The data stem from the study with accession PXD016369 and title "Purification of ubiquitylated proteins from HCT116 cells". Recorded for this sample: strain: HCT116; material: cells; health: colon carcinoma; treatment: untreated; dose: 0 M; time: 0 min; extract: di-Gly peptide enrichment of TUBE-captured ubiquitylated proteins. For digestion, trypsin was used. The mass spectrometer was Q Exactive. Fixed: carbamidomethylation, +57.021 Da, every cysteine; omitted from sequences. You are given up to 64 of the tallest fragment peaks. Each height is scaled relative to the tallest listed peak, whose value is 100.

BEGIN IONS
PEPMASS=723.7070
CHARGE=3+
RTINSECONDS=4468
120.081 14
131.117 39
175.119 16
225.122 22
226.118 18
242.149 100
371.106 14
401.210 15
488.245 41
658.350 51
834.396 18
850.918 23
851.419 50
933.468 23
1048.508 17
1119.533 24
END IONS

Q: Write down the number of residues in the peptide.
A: Length: 18 residues.

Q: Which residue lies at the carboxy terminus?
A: R (arginine).

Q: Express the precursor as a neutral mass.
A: Neutral mass: 2168.099 Da; formula: (m/z − 1.00728) × 3.

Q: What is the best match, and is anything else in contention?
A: IQINPQNK[+114.0429]ADFQGISPER
Assignment confidence: secure, 99%

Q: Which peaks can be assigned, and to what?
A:
242.149  b2+
658.350  y6+
488.245  y4+
1119.533  y10+
850.918  y14++
933.468  y8+
225.122  b2-NH3+
226.118  int. PQ
1048.508  y9+
175.119  y1+
401.210  y3+
120.081  imm(F)

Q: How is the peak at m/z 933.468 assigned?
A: The peak at m/z 933.468 is y8+: the last 8 residues (FQGISPER), charge 1+.

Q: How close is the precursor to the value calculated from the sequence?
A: The calculated m/z comes out at 723.7064, for an error of +0.8 ppm.

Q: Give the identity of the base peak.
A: The peak at m/z 242.149 comes from b2+, that is, the first 2 residues (IQ), charge 1+.